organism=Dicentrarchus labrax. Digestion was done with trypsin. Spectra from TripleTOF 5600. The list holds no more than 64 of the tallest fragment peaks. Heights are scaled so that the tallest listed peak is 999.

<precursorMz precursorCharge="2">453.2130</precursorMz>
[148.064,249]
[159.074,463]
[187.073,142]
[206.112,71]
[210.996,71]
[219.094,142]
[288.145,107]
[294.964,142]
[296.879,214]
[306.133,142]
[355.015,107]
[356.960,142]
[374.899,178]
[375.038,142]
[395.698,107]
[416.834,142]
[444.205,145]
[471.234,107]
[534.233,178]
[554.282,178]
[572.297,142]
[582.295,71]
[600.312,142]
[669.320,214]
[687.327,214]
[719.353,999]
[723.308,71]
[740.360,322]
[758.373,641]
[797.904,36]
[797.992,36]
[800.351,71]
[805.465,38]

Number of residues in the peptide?
9 amino acid residues.

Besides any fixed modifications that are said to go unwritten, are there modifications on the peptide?
No, none.

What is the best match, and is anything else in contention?
DAGKVESAE (prob. 99%)

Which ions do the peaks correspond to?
[(159.074, "a2+"), (187.073, "b2+"), (219.094, "y2+"), (306.133, "y3+"), (395.698, "y8++"), (444.205, "p-H2O++"), (534.233, "y5+"), (582.295, "b6-H2O+"), (669.320, "b7-H2O+"), (687.327, "b7+"), (719.353, "y7+"), (740.360, "b8-H2O+"), (758.373, "b8+")]

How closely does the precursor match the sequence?
Theoretical m/z 453.2142; mass error -2.6 ppm.